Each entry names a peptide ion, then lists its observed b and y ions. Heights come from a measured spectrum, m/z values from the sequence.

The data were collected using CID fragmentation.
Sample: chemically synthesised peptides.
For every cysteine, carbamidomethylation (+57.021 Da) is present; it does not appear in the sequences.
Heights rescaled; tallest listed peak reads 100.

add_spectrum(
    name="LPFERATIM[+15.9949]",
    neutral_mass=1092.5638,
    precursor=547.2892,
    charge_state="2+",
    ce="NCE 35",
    msms=[(166.05, 6, "y1"), (211.14, 4, "b2"), (279.14, 7, "y2"), (357.70, 1, "b6++"), (358.21, 1, "b3"), (380.18, 1, "y3"), (408.22, 2, "b7++"), (442.22, 8, "y7++"), (451.22, 4, "y4"), (464.77, 4, "b8++"), (487.26, 2, "b4"), (490.75, 100, "y8++"), (607.32, 5, "y5"), (643.36, 2, "b5"), (714.39, 3, "b6"), (736.37, 7, "y6"), (815.44, 12, "b7"), (883.43, 22, "y7"), (928.53, 16, "b8"), (980.49, 4, "y8")]
)

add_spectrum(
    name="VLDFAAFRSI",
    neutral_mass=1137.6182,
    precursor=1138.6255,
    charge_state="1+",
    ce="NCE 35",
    msms=[(328.19, 1, "b3"), (375.24, 1, "y3"), (475.26, 1, "b4"), (522.30, 1, "y4"), (546.29, 1, "b5"), (593.34, 4, "y5"), (617.33, 1, "b6"), (664.38, 1, "y6"), (764.40, 1, "b7"), (811.45, 100, "y7"), (920.50, 11, "b8"), (926.47, 9, "y8"), (1007.53, 4, "b9"), (1039.56, 1, "y9")]
)

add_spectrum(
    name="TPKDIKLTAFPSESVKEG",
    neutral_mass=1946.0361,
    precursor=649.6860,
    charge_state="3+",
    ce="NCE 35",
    msms=[(199.11, 2, "b2"), (205.08, 2, "y2"), (260.14, 1, "y5++"), (278.16, 1, "b5++"), (327.20, 2, "b3"), (333.18, 9, "y3"), (342.21, 1, "b6++"), (368.18, 2, "y7++"), (398.75, 7, "b7++"), (416.71, 41, "y8++"), (432.25, 5, "y4"), (442.23, 10, "b4"), (449.27, 7, "b8++"), (484.79, 12, "b9++"), (490.24, 17, "y9++"), (519.28, 15, "y5"), (555.31, 28, "b5"), (558.33, 82, "b10++"), (576.28, 8, "y11++"), (606.85, 11, "b11++"), (683.41, 7, "b6"), (714.89, 8, "b13++"), (735.35, 14, "y7"), (753.41, 18, "y14++"), (758.41, 12, "b14++"), (796.49, 8, "b7"), (807.94, 54, "b15++"), (810.93, 10, "y15++"), (832.40, 100, "y8"), (871.99, 35, "b16++"), (874.98, 14, "y16++"), (897.54, 5, "b8"), (923.50, 2, "y17++"), (936.51, 1, "b17++"), (968.58, 4, "b9"), (979.47, 17, "y9"), (1050.51, 6, "y10"), (1115.65, 16, "b10"), (1151.56, 3, "y11"), (1212.70, 1, "b11"), (1264.64, 1, "y12"), (1299.73, 1, "b12"), (1614.87, 1, "b15"), (1620.85, 1, "y15")]
)